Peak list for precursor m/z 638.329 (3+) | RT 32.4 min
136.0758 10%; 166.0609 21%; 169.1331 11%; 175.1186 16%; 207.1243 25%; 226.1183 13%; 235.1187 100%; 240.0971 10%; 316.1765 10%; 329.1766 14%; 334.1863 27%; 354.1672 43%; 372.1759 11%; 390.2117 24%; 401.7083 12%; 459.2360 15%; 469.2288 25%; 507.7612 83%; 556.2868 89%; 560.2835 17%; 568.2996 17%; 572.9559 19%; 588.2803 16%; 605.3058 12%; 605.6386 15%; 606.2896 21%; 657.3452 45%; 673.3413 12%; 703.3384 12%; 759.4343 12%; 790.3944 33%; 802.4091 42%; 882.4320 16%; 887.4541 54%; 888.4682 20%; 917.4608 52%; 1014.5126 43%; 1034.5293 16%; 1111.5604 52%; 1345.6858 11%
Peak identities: {"175.12": "y1 +R", "657.35": "y5", "329.18": "y5++", "917.46": "y7 +PY", "459.24": "y7++", "1014.51": "y8 +P", "507.76": "y8++", "1111.56": "y9 +P", "556.29": "y9++", "1345.69": "y11 +PH", "673.34": "y11++", "790.39": "y13++ +PH", "572.96": "y14+++ +H", "605.31": "y15+++ +P", "334.19": "b3 +VPH", "568.30": "b5 +PH", "802.41": "b7 +PH", "401.71": "b7++", "316.18": "b3-H2O", "169.13": "a2", "207.12": "int. PH-CO", "235.12": "int. PH", "372.18": "int. HPH", "469.23": "int. PHPH", "703.34": "int. PHPHPH", "136.08": "imm Y", "605.64": "y15+++ 13C"}
ID: VPHPHPHPPPYPHFTR, secure
Elemental formula: C92H125N27O19 | Calculated mass: 1911.9645 Da | Share of listed intensity explained: 74% | From protein: Scaffold attachment factor B2 (SAFB2, Q14151) | Taxon: Homo sapiens | Residues whose order the peaks leave open: P4-H5, P6-H7, P10-Y11, P12-T15

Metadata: Taxonomy: Homo sapiens. Experimental condition: method: label-free. Proteolysis: trypsin. Peptides were fragmented with HCD.